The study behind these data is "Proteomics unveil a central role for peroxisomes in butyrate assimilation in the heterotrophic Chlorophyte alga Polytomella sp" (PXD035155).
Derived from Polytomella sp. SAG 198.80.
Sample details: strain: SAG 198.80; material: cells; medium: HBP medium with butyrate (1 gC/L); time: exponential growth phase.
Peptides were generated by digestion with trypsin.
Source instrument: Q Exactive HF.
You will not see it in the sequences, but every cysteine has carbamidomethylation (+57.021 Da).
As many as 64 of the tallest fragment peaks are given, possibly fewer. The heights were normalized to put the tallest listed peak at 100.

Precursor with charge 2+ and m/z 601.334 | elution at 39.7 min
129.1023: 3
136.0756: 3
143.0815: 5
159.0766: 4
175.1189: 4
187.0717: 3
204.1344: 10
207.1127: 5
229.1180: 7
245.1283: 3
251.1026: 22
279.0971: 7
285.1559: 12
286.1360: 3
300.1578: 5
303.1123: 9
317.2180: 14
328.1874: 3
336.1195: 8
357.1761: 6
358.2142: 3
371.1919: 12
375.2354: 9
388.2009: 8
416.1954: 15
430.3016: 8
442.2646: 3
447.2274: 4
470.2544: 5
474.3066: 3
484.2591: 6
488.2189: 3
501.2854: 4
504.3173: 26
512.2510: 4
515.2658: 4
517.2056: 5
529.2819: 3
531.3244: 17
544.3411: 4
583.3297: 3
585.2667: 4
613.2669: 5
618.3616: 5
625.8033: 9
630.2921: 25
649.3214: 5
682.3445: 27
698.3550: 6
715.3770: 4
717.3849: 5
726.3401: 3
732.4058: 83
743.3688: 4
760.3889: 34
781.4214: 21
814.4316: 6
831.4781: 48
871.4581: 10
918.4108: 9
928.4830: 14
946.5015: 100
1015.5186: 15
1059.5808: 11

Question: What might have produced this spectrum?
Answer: AAIDVMGNLIGK
Conf.: 0.99

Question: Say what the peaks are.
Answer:
129.1023 → y1-H2O
143.0815 → b2
204.1344 → y2
229.1180 → internal-ID
285.1559 → internal-GNL
303.1123 → internal-MGN
317.2180 → y3
328.1874 → internal-IDV
371.1919 → b4
416.1954 → internal-MGNL
430.3016 → y4
442.2646 → a5
470.2544 → b5
544.3411 → y5
715.3770 → y7-NH3
732.4058 → y7
831.4781 → y8
928.4830 → y9-H2O
946.5015 → y9
1059.5808 → y10
Probable co-eluting peptide: GESFYNPFLK, 2+, precursor 601.30. Ions: b2 187.0717, y4 504.3173, y5 618.3616, y6 781.4214, y8 1015.5186